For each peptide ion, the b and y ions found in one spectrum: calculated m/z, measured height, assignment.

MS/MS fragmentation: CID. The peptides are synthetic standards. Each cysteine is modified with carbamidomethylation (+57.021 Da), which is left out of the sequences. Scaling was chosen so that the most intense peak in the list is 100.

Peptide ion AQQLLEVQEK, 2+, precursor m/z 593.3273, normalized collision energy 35
(200.103 23) (b_2)
(276.155 9) (y_2)
(328.162 27) (b_3)
(373.208 3) (y_6++)
(404.214 32) (y_3)
(441.246 36) (b_4)
(493.779 28) (y_8++)
(503.282 46) (y_4)
(554.330 44) (b_5)
(557.809 6) (y_9++)
(632.325 84) (y_5)
(683.372 27) (b_6)
(745.409 86) (y_6)
(782.441 29) (b_7)
(858.493 64) (y_7)
(910.499 12) (b_8)
(986.552 100) (y_8)
(1039.542 12) (b_9)
(1114.610 1) (y_9)

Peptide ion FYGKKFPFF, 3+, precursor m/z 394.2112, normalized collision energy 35
(166.086 31) (y_1)
(311.139 16) (b_2)
(313.155 5) (y_2)
(386.213 15) (b_6++)
(407.237 1) (y_6++)
(410.207 2) (y_3)
(434.739 5) (b_7++)
(435.747 94) (y_7++)
(496.255 1) (b_4)
(508.274 44) (b_8++)
(517.279 100) (y_8++)
(557.276 1) (y_4)
(624.350 1) (b_5)
(685.371 1) (y_5)
(771.419 1) (b_6)
(868.472 2) (b_7)
(870.487 1) (y_7)

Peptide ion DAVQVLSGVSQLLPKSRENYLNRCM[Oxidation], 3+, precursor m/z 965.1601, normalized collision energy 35
(286.140 2) (b_3)
(326.084 1) (y_2)
(355.160 1) (y_5++)
(414.198 4) (b_4)
(482.185 1) (y_3)
(513.267 6) (b_5)
(558.234 1) (y_8++)
(596.228 1) (y_4)
(626.351 3) (b_6)
(636.285 1) (y_9++)
(679.801 2) (y_10++)
(709.312 2) (y_5)
(713.383 4) (b_7)
(743.848 1) (y_11++)
(768.443 1) (b_15++)
(770.404 2) (b_8)
(792.375 50) (y_12++)
(811.959 1) (b_16++)
(848.917 16) (y_13++)
(869.473 5) (b_9)
(872.375 2) (y_6)
(890.010 1) (b_17++)
(905.459 6) (y_14++)
(956.505 1) (b_10)
(969.488 1) (y_15++)
(986.418 2) (y_7)
(1011.553 1) (b_19++)
(1013.004 38) (y_16++)
(1062.538 13) (y_17++)
(1084.563 1) (b_11)
(1091.049 60) (y_18++)
(1093.084 3) (b_20++)
(1115.461 1) (y_8)
(1134.565 90) (y_19++)
(1149.626 1) (b_21++)
(1191.107 100) (y_20++)
(1197.647 3) (b_12)
(1206.648 1) (b_22++)
(1240.641 42) (y_21++)
(1271.562 1) (y_9)
(1284.698 1) (b_23++)
(1304.670 22) (y_22++)
(1310.731 4) (b_13)
(1358.594 1) (y_10)
(1364.714 1) (b_24++)
(1389.723 1) (y_24++)
(1407.784 1) (b_14)
(1486.689 1) (y_11)
(1535.879 1) (b_15)
(1622.911 1) (b_16)
(1779.012 1) (b_17)

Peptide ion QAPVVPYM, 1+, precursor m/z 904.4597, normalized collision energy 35
(297.156 1) (b_3)
(313.122 4) (y_2)
(396.224 5) (b_4)
(410.174 56) (y_3)
(495.293 100) (b_5)
(509.243 10) (y_4)
(592.345 3) (b_6)
(608.311 1) (y_5)
(705.364 67) (y_6)
(755.409 13) (b_7)
(776.401 1) (y_7)